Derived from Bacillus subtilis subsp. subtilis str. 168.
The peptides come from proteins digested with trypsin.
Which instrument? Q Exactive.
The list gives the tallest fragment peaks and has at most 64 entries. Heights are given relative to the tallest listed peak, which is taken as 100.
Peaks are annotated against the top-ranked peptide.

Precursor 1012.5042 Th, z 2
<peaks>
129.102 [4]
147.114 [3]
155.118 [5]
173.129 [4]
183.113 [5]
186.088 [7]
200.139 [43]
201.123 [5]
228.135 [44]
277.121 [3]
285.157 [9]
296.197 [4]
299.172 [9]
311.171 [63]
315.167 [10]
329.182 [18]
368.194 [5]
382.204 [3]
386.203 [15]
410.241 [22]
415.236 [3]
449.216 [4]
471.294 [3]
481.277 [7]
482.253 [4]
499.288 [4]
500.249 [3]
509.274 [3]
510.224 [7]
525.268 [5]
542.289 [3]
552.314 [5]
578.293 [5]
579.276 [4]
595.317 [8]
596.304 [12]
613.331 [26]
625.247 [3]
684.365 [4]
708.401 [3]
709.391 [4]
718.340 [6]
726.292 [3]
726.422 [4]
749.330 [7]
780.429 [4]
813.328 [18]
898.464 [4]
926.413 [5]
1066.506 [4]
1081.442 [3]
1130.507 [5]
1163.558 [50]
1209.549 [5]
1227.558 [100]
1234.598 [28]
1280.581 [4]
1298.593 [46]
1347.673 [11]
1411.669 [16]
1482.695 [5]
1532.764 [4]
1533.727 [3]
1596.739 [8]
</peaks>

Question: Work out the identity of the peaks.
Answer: {"147.114": "y1 +K", "510.224": "y4 +M[+15.9949]TD", "625.247": "y5 +D", "726.292": "y6 +T", "813.328": "y7 +S", "926.413": "y8 +I", "1130.507": "y10 +GF", "1227.558": "y11 +P", "1298.593": "y12 +A", "1411.669": "y13 +I", "1482.695": "y14 +A", "1596.739": "y15 +N", "228.135": "b2 +NI", "329.182": "b3 +T", "542.289": "b5 +VN", "613.331": "b6 +A", "726.422": "b7 +I", "129.102": "y1-H2O", "749.330": "y7-CH4SO", "1066.506": "y10-CH4SO", "1163.558": "y11-CH4SO", "1209.549": "y11-H2O", "1234.598": "y12-CH4SO", "1280.581": "y12-H2O", "1347.673": "y13-CH4SO", "1532.764": "y15-CH4SO", "311.171": "b3-H2O", "410.241": "b4-H2O", "525.268": "b5-NH3", "595.317": "b6-H2O", "596.304": "b6-NH3", "708.401": "b7-H2O", "709.391": "b7-NH3", "780.429": "b8-NH3", "200.139": "a2", "173.129": "int. TV-CO", "183.113": "int. TV-H2O", "186.088": "int. NA", "201.123": "int. TV", "285.157": "int. VNA", "299.172": "int. NAI", "315.167": "int. TVN", "386.203": "int. TVNA", "415.236": "int. PGFI"}

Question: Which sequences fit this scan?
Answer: NITVNAIAPGFISTDM[+15.9949]TDK (prob. 0.99)

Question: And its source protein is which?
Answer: 3-oxoacyl-[acyl-carrier-protein] reductase FabG (fabG, P51831), residues 176 to 194.

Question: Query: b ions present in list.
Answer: b2, b3, b5, b6 and b7.